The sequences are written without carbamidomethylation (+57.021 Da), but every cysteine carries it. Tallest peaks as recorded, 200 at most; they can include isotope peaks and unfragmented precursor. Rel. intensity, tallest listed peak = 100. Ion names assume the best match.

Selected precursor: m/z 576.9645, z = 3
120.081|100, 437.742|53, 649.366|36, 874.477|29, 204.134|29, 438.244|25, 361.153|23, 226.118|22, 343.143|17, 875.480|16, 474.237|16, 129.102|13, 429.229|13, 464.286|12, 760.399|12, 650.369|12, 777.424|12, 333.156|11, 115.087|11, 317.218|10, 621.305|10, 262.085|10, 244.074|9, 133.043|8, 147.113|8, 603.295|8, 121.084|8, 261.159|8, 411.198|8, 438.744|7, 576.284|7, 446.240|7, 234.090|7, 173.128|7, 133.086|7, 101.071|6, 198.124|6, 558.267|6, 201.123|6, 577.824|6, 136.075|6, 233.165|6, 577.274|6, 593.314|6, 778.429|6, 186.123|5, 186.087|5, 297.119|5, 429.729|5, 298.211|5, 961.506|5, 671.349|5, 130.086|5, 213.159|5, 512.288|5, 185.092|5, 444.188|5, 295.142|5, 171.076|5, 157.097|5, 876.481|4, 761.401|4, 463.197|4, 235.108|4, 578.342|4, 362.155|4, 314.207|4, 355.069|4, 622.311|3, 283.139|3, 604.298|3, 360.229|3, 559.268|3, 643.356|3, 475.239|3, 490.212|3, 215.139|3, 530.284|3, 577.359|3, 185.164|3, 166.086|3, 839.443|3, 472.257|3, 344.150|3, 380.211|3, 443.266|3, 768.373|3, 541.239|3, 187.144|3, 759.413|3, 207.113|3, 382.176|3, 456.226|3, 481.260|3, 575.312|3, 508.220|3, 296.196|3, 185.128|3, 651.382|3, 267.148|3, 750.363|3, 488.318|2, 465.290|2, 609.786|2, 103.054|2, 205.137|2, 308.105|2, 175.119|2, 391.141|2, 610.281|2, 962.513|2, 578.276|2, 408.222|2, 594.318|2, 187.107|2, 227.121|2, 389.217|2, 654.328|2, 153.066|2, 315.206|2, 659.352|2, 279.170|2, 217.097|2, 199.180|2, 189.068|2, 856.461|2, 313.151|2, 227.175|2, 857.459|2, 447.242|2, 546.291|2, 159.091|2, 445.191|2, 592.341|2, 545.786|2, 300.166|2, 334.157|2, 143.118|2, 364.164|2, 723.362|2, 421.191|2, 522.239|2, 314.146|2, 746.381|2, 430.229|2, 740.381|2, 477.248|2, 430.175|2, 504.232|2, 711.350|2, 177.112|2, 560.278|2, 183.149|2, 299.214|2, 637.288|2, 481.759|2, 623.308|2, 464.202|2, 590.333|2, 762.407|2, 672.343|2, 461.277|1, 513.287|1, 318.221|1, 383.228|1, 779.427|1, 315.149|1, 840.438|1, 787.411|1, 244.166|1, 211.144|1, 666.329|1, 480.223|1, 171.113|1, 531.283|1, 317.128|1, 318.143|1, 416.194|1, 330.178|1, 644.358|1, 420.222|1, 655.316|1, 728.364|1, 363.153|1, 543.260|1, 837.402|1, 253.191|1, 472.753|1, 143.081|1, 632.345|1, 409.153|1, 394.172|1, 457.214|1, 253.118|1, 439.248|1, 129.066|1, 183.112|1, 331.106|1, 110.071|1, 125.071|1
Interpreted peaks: 147.11 y1+ +K | 204.13 y2+ +G | 317.22 y3+ +L | 464.29 y4+ +F | 592.34 y5+ +Q | 649.37 y6+ +G | 777.42 y7+ +Q | 389.22 y7++ | 874.48 y8+ +P | 437.74 y8++ | 961.51 y9+ +S | 481.26 y9++ | 262.09 b2+ +CT | 361.15 b3+ +V | 474.24 b4+ +L | 621.31 b5+ +F | 768.37 b6+ +F | 129.10 y1-H2O+ | 130.09 y1-NH3+ | 186.12 y2-H2O+ | 187.11 y2-NH3+ | 575.31 y5-NH3+ | 632.35 y6-NH3+ | 760.40 y7-NH3+ | 429.23 y8-NH3++ | 472.26 y9-H2O++ | 545.79 y10-H2O++ | 244.07 b2-H2O+ | 343.14 b3-H2O+ | 456.23 b4-H2O+ | 603.30 b5-H2O+ | 750.36 b6-H2O+ | 837.40 b7-H2O+ | 133.04 a1+ | 234.09 a2+ | 333.16 a3+ | 446.24 a4+ | 593.31 a5+ | 740.38 a6+ | 143.12 int. LG-CO | 157.10 int. SP-CO | 171.11 int. LG | 173.13 int. TV-CO | 183.11 int. TV-H2O | 185.09 int. SP | 185.16 int. VL-CO | 186.09 int. QG | 198.12 int. PQ-CO | 201.12 int. TV | 207.11 int. FS-CO | 213.16 int. VL | 217.10 int. FS-H2O | 226.12 int. PQ | 233.17 int. LF-CO | 235.11 int. FS | 261.16 int. LF | 267.15 int. FF-CO | 283.14 int. PQG | 295.14 int. FF | 296.20 int. TVL-H2O | 313.15 int. SPQ | 314.15 int. QGQ | 314.21 int. TVL | 360.23 int. VLF | 364.16 int. FFS-H2O | 382.18 int. FFS | 411.20 int. PQGQ | 461.28 int. TVLF | 558.27 int. PQGQF | 671.35 int. PQGQFL | 101.07 immonium Q | 120.08 immonium F | 121.08 immonium F 13C | 205.14 y2+ 13C | 227.12 int. PQ 13C | 318.22 y3+ 13C | 334.16 a3+ 13C | 344.15 b3-H2O+ 13C | 362.16 b3+ 13C | 429.73 y8-NH3++ 13C | 430.23 y8-NH3++ 13C2 | 438.24 y8++ 13C | 438.74 y8++ 13C2 | 439.25 y8++ 13C3 | 447.24 a4+ 13C | 465.29 y4+ 13C | 475.24 b4+ 13C | 481.76 y9++ 13C | 546.29 y10-H2O++ 13C | 559.27 int. PQGQF 13C | 594.32 a5+ 13C | 604.30 b5-H2O+ 13C | 622.31 b5+ 13C | 650.37 y6+ 13C | 761.40 y7-NH3+ 13C | 762.41 y7-NH3+ 13C2 | 778.43 y7+ 13C | 779.43 y7+ 13C2 | 875.48 y8+ 13C | 876.48 y8+ 13C2 | 962.51 y9+ 13C
Interpretation: CTVLFFSPQGQFLGK (firm)
Modified residues: only the fixed ones
Elemental formula: C81H121N19O21S
Matched intensity: 77%
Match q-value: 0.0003
Specificity: one end was not made by the enzyme
Order taken from the database: C1-T2

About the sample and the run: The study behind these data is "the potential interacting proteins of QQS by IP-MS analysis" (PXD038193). Species sampled: Arabidopsis thaliana. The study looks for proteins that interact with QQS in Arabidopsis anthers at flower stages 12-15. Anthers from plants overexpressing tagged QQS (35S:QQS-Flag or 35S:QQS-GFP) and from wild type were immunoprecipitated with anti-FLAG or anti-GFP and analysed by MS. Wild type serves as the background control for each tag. The digesting enzyme was trypsin. The measurements used LTQ as the mass spectrometer and HCD for fragmentation.